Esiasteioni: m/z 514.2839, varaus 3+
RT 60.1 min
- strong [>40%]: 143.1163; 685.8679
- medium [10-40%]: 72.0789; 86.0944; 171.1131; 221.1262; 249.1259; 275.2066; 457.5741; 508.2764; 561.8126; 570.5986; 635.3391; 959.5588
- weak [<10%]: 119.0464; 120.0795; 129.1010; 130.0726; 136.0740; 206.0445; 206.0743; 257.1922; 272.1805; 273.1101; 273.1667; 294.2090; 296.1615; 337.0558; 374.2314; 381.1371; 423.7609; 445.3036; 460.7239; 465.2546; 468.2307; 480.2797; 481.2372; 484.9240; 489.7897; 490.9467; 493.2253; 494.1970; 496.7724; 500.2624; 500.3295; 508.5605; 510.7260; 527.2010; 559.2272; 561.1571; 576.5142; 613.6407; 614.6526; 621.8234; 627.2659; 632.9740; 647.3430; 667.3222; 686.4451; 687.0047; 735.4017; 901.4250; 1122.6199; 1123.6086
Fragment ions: a2 (143.1163), y13++ (685.8679), b2 (171.1131), internal-TF-CO (221.1262), prec-H2O+++ (508.2764), y12++ (635.3391), immonium L/I (86.0944), immonium V (72.0789), internal-TF (249.1259), y2 (275.2066), y11++ (561.8126), y10 (959.5588), immonium F (120.0795), y11 (1122.6199), y10++ (480.2797), immonium Y (136.0740), y1-H2O (129.1010), y14++ (735.4017)
Interpretation: AVTFYDLGSAAGLKK
Assignment confidence: probable
Bond coverage: 6 of 14; Source protein: Elongation factor 1-delta (L484_005497, W9RY62); Observed mass: 1539.830 Da; Residues the ladder does not order: D6-L13

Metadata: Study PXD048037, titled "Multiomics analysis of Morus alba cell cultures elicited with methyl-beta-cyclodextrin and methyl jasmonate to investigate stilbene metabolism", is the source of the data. Source organism: Morus alba. Experimental condition: material: suspension culture cells; extract: total protein, phenol extraction, tryptic digest; treatment: control (unelicited); time: 72 h. Digestion of the proteins employed trypsin. Precursors were fragmented using CID; instrument: 6550 iFunnel Q-TOF LC/MS.